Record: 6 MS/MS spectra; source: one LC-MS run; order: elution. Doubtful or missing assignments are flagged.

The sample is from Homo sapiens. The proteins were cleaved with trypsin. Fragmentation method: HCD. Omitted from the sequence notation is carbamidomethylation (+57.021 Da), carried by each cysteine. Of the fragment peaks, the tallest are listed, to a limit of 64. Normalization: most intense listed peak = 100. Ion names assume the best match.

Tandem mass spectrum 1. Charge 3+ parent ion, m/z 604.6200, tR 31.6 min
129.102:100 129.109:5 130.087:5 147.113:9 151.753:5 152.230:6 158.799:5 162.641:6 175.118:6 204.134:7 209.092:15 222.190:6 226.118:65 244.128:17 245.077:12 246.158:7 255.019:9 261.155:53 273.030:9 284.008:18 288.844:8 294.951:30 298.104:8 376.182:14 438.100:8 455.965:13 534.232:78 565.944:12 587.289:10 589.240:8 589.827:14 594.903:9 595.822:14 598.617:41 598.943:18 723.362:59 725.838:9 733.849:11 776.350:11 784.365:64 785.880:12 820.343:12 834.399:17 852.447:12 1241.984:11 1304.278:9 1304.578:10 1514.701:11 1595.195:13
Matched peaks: 147.113: y1 | 204.134: y2 | 261.155: y3 | 376.182: y4 | 723.362: y7 | 733.849: y13(2+) | 784.365: y14(2+) | 565.944: y15(3+) | 244.128: b2 | 589.240: b5 | 129.102: y1-18 | 130.087: y1-17 | 834.399: y8-17 | 226.118: b2-18 | 1304.578: b11-18 | 598.617: precursor-17(3+) | 245.077: ED internal
Suggested sequence: DKTEDENKQSFLDGGK picked at isotope +1 [0.90]
Theoretical neutral mass: 1809.8381 Da
From protein: Torsin-1A-interacting protein 2 (TOR1AIP2, Q8NFQ8)
Precursor neutral mass: 1810.838 Da (M+1 peak)

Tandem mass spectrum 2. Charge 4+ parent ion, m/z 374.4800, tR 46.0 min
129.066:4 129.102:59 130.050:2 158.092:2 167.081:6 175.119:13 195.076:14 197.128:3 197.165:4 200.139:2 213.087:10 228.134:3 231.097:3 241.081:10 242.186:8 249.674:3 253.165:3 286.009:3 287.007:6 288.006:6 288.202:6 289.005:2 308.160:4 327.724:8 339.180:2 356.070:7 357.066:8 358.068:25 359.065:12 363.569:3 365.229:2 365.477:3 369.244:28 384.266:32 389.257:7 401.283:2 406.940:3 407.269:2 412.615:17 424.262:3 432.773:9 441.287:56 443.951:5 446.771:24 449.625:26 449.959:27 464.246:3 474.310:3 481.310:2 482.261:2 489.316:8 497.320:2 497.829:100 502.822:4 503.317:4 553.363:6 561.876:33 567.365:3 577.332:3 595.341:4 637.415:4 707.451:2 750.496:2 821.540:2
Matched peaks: 175.119: y1 | 288.202: y2 | 401.283: y3 | 249.674: y4(2+) | 327.724: y5(2+) | 384.266: y6(2+) | 441.287: y7(2+) | 497.829: y8(2+) | 561.876: y9(2+) | 412.615: y10(3+) | 158.092: y1-17 | 481.310: y4-17 | 637.415: y5-17 | 750.496: y6-17 | 432.773: y7-17(2+) | 489.316: y8-17(2+) | 553.363: y9-17(2+) | 241.081: b2-18 | 482.261: b4-18 | 595.341: b5-18 | 231.097: a2 | 200.139: LN-28 internal | 228.134: LN internal | 242.186: LK internal | 497.320: LNIR internal
Suggested sequence: EELKLNIRPLLR picked at isotope +1 [0.90]
Theoretical neutral mass: 1492.9089 Da
From protein: 116 kDa U5 small nuclear ribonucleoprotein component (EFTUD2, Q15029)
Precursor neutral mass: 1493.891 Da (M+1 peak)

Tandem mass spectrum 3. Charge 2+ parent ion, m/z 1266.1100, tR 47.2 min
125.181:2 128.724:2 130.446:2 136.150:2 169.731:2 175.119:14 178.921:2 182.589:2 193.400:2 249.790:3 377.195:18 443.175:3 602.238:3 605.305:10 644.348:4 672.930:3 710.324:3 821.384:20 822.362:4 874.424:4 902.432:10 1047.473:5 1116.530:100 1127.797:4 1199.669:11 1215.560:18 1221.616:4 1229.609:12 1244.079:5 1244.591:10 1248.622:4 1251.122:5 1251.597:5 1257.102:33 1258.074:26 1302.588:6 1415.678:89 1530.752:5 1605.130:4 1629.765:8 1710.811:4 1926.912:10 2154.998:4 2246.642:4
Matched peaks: 175.119: y1 | 377.195: y3 | 605.305: y5 | 821.384: y7 | 1047.473: y9 | 1215.560: y11 | 1302.588: y12 | 1415.678: y13 | 1629.765: y15 | 644.348: b5 | 902.432: b7 | 1116.530: b9 | 1229.609: b10 | 1710.811: b15 | 1926.912: b17 | 2154.998: b19 | 1257.102: precursor-18(2+) | 443.175: PESE internal
Suggested sequence: WSTLREEVDLSPAPESEVEAMR [0.90]
Theoretical neutral mass: 2530.2010 Da
From protein: Protein AAR2 homolog (AAR2, Q9Y312)
Precursor neutral mass: 2530.205 Da

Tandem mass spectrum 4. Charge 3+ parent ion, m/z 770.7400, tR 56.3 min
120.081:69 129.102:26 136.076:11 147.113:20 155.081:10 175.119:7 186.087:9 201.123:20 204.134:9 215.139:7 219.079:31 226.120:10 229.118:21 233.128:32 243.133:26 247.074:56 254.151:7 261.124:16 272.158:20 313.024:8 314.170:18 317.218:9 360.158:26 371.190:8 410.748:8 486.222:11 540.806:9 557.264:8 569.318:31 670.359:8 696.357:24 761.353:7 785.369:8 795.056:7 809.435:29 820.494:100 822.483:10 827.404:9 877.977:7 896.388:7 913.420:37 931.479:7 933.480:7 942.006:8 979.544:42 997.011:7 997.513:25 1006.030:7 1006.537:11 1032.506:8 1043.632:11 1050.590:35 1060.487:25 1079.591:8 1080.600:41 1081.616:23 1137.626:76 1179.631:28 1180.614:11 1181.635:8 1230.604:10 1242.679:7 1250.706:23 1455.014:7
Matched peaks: 147.113: y1 | 820.494: y7 | 410.748: y7(2+) | 1080.600: y9 | 540.806: y9(2+) | 1137.626: y10 | 569.318: y10(2+) | 1250.706: y11 | 942.006: y16(2+) | 1006.030: y17(2+) | 557.264: b5 | 785.369: b7 | 913.420: b8 | 1060.487: b9 | 1230.604: b11 | 129.102: y1-18 | 933.480: y16-17(2+) | 997.011: y17-18(2+) | 997.513: y17-17(2+) | 896.388: b8-17 | 272.158: a3 | 155.081: GP internal | 201.123: N[Deamidated]L-28 internal | 215.139: TL internal | 229.118: N[Deamidated]L internal | 233.128: PY-28 internal | 243.133: EL internal | 261.124: PY internal | 371.190: LQE internal | 486.222: N[Deamidated]LQE internal | 120.081: imm F | 136.076: imm Y | 1006.537: y17(2+) isotope
Suggested sequence: AN[Deamidated]LQELDQFLGPYPYATLKK [0.60] / ANLQ[Deamidated]ELDQFLGPYPYATLKK [0.35]
From protein: Protein AAR2 homolog (AAR2, Q9Y312)
Precursor neutral mass: 2309.198 Da

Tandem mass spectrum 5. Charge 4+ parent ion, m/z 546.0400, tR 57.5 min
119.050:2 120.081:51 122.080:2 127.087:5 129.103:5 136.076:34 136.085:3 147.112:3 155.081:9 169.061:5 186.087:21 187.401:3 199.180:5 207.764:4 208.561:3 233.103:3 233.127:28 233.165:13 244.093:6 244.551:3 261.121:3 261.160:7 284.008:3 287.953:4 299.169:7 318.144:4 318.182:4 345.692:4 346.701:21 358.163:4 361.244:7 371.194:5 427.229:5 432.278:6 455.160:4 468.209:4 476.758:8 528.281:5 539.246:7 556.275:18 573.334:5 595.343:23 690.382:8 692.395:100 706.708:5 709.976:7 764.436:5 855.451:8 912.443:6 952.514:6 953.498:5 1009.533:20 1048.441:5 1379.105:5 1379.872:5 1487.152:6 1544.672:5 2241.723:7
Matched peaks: 147.112: y1 | 361.244: y3 | 432.278: y4 | 595.343: y5 | 692.395: y6 | 346.701: y6(2+) | 855.451: y7 | 952.514: y8 | 476.758: y8(2+) | 1009.533: y9 | 186.087: b2 | 299.169: b3 | 427.229: b4 | 556.275: b5 | 912.443: b8 | 129.103: y1-18 | 169.061: b2-17 | 539.246: b5-17 | 127.087: GP-28 internal | 155.081: GP internal | 233.127: PY-28 internal | 233.165: FL-28 internal | 244.093: DQ internal | 261.121: PY internal | 261.160: FL internal | 318.144: GPY internal | 318.182: FLG internal | 358.163: ELD internal | 371.194: LQE internal | 120.081: imm F | 136.076: imm Y
Suggested sequence: ANLQELDQFLGPYPYATLK [0.90]
Theoretical neutral mass: 2180.1154 Da
From protein: Protein AAR2 homolog (AAR2, Q9Y312)
Precursor neutral mass: 2180.131 Da

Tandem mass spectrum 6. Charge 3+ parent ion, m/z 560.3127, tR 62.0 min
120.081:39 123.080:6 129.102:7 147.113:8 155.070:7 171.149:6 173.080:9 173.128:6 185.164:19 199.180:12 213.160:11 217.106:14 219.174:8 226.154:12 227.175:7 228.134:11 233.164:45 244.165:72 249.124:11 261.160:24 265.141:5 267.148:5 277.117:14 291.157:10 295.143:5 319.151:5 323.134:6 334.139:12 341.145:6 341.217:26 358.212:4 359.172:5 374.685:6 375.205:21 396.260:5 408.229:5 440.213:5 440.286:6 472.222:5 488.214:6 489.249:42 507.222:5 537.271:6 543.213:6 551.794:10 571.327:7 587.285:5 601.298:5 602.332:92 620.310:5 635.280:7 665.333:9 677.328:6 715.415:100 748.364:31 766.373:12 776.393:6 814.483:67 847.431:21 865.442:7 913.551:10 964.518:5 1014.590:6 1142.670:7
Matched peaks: 147.113: y1 | 244.165: y2 | 375.205: y3 | 489.249: y4 | 602.332: y5 | 715.415: y6 | 358.212: y6(2+) | 814.483: y7 | 913.551: y8 | 1014.590: y9 | 1142.670: y11 | 261.160: b2 | 408.229: b3 | 537.271: b4 | 665.333: b6 | 766.373: b7 | 865.442: b8 | 964.518: b9 | 129.102: y1-18 | 226.154: y2-18 | 472.222: y4-17 | 748.364: b7-18 | 847.431: b8-18 | 233.164: a2 | 185.164: VI-28 internal | 199.180: IL-28 internal | 213.160: VI internal | 227.175: IL internal | 228.134: LN internal | 249.124: FE-28 internal | 267.148: FF-28 internal | 277.117: FE internal | 295.143: FF internal | 334.139: FEG internal | 341.217: ILN internal | 359.172: LNM internal | 440.286: VILN internal | 120.081: imm F
Suggested sequence: LFFEGATVVILNMPK [0.99]
Theoretical neutral mass: 1677.9164 Da
From protein: Protein AAR2 homolog (AAR2, Q9Y312)
Precursor neutral mass: 1677.916 Da